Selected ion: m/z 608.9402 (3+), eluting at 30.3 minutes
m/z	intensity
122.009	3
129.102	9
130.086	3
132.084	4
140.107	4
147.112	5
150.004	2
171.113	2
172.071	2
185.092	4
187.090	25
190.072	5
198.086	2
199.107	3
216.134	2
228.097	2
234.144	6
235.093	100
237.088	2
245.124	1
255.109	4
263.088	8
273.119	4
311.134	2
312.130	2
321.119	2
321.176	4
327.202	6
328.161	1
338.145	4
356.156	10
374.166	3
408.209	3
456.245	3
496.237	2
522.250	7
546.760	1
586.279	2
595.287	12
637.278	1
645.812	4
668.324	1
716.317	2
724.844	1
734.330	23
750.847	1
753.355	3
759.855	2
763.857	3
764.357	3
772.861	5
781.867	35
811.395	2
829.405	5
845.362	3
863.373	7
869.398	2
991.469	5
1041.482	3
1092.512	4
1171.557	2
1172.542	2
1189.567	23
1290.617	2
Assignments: 122.009 [a(1)] | 129.102 [y(1)-H2O] | 130.086 [y(1)-NH3] | 147.112 [y(1)] | 171.113 [internal IG] | 172.071 [internal GGG] | 199.107 [internal TP] | 216.134 [y(2)-H2O] | 234.144 [y(2)] | 235.093 [a(2)] | 263.088 [b(2)] | 273.119 [internal GGGT] | 321.176 [y(3)] | 327.202 [internal PTK] | 408.209 [y(4)] | 456.245 [internal PTKE] | 496.237 [y(9)(2+)] | 522.250 [y(5)] | 546.760 [y(10)(2+)] | 586.279 [y(11)-H2O(2+)] | 595.287 [y(11)(2+)] | 637.278 [y(6)] | 645.812 [y(12)(2+)] | 668.324 [internal PTKEPD] | 716.317 [y(7)-H2O] | 724.844 [y(14)(2+)] | 734.330 [y(7)] | 753.355 [y(15)(2+)] | 772.861 [y(16)-H2O(2+)] | 781.867 [y(16)(2+)] | 829.405 [y(17)-H2O(2+)] | 845.362 [y(8)-H2O] | 863.373 [y(8)] | 991.469 [y(9)] | 1092.512 [y(10)] | 1171.557 [y(11)-H2O] | 1172.542 [y(11)-NH3] | 1189.567 [y(11)] | 1290.617 [y(12)]
Peptide call: C[+45.9877]IGGGTTPTKEPDNSSSK [99%]
Modified residues: methylthio (MMTS) blocking on C1
Formula: C72H121N21O30S2
Bonds covered: 15 of 17
Protein match: dynamin GTPase (AXG93_1838s1110, A0A176WGT2)
Measured neutral mass: 1823.799 Da
Order taken from the database: C1-I2, G5-T6

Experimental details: Species sampled: Marchantia polymorpha. Digestion was done with trypsin. Run on Orbitrap Exploris 480, fragmented with HCD.